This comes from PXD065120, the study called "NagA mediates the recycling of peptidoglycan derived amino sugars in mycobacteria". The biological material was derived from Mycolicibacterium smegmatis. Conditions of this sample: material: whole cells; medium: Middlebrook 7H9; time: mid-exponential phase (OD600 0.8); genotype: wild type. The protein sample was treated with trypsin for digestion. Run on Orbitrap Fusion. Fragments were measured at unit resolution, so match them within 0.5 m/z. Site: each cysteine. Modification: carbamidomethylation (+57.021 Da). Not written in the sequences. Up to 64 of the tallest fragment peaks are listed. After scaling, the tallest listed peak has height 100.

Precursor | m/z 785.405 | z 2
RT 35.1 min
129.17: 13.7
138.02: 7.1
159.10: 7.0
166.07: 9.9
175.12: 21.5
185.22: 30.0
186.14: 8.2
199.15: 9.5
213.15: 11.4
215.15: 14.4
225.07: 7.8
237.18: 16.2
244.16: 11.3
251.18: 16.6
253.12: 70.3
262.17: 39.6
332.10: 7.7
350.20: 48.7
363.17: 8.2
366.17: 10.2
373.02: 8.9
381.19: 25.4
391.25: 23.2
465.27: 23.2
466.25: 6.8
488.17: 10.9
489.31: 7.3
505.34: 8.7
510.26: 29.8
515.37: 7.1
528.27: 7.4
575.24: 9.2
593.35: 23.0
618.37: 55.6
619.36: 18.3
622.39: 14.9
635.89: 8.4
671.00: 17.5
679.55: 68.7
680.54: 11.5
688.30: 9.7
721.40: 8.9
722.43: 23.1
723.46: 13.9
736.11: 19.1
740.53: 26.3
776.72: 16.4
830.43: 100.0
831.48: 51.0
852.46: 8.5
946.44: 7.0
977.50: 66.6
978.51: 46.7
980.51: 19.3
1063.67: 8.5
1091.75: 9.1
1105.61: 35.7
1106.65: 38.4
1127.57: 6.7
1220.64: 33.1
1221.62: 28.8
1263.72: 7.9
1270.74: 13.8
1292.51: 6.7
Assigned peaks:
175.12 → y1+
262.17 → y2+
391.25 → y3+
505.34 → y4+
618.37 → y5+
830.43 → y7+
977.50 → y8+
1105.61 → y9+
1220.64 → y10+
679.55 → y11++
736.11 → y12++
213.15 → b2+
350.20 → b3+
465.27 → b4+
593.35 → b5+
740.53 → b6+
244.16 → y2-H2O+
488.17 → y4-NH3+
332.10 → b3-H2O+
722.43 → b6-H2O+
185.22 → a2+
776.72 → precursor-H2O++
466.25 → b4+ M+1
619.36 → y5+ M+1
831.48 → y7+ M+1
978.51 → y8+ M+1
1221.62 → y10+ M+1
First choice: VLHDKFPDLNESR
Probability correct: 99%
Mods: none; Cleavages seen: 11 of 12